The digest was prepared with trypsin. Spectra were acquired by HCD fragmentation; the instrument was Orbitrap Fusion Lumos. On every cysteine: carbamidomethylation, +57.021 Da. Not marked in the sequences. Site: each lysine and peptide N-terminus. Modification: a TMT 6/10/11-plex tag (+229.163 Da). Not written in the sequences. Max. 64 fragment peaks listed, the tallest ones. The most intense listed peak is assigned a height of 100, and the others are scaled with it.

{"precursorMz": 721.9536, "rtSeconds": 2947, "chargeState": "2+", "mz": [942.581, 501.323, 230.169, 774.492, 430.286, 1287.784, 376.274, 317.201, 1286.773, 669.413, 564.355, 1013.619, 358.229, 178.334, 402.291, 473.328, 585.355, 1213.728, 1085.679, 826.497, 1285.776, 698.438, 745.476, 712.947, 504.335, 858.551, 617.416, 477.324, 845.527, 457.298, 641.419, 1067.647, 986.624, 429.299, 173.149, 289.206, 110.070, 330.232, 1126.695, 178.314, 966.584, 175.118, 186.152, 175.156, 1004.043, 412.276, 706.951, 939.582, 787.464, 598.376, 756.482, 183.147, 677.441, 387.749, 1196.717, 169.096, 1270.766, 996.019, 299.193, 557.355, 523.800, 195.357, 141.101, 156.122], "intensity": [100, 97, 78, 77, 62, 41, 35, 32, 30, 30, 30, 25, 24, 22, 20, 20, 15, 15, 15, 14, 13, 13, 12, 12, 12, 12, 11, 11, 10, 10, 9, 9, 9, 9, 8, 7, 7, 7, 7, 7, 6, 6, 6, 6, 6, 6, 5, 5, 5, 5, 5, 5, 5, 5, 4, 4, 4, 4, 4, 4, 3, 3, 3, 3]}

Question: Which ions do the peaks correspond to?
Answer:
141.10 → internal-AP-CO
169.10 → internal-AP
230.17 → whole tag
289.21 → a1
317.20 → b1
376.27 → y1
387.75 → y5++
402.29 → a2
412.28 → b2-H2O
430.29 → b2
473.33 → a3
477.32 → y2
501.32 → b3
564.36 → y3
598.38 → b4
641.42 → a5
669.41 → b5
677.44 → y4
712.95 → precursor-H2O++
756.48 → y5-H2O
774.49 → y5
845.53 → y6
942.58 → y7
966.58 → b8
1013.62 → y8
1126.70 → y9

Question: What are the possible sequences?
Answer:
1. SLAPAPLSTK, very strong

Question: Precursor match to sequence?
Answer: Computed m/z 721.9528, giving +1.1 ppm error.

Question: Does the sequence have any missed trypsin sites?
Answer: The peptide contains none.

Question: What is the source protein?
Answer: Pituitary homeobox 1 (PITX1, P78337), residues 188 to 197.

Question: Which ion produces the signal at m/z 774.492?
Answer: The signal at m/z 774.492 is annotated y5: the last 5 residues (PLSTK), charge 1+.